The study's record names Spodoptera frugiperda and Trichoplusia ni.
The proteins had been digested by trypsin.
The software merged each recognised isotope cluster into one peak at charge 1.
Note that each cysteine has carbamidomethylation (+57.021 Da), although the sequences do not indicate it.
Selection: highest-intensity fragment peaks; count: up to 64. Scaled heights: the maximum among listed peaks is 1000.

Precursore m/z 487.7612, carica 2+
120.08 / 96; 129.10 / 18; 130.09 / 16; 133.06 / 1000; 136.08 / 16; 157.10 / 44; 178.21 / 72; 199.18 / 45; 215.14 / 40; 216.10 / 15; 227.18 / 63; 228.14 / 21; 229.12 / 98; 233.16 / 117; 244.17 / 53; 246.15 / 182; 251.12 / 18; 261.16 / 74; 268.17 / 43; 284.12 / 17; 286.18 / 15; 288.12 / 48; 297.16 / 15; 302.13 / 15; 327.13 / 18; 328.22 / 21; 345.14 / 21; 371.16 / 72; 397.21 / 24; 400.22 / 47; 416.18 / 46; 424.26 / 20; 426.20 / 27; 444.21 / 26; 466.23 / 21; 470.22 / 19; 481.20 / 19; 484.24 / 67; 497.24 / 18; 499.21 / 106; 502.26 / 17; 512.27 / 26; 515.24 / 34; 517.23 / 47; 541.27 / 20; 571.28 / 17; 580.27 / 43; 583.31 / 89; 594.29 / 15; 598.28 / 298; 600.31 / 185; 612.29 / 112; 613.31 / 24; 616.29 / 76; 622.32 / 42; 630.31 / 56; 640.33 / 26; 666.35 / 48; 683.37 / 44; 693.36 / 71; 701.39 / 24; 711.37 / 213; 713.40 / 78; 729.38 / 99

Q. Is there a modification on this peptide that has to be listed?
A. The answer is no.

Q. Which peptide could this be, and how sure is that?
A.
1. VGASEATLLN 99%

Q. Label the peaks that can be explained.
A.
133.06	y(1)
246.15	y(2)
157.10	b(2)
228.14	b(3)
444.21	b(5)
515.24	b(6)
616.29	b(7)
729.38	b(8)
229.12	y(2)-NH3
297.16	b(4)-H2O
426.20	b(5)-H2O
497.24	b(6)-H2O
598.28	b(7)-H2O
711.37	b(8)-H2O
129.10	a(2)
701.39	a(8)
199.18	int LL-CO
215.14	int TL
216.10	int GAS
227.18	int LL
268.17	int ATL-H2O
284.12	int EAT-H2O
286.18	int ATL
288.12	int ASE
302.13	int EAT
328.22	int TLL
345.14	int GASE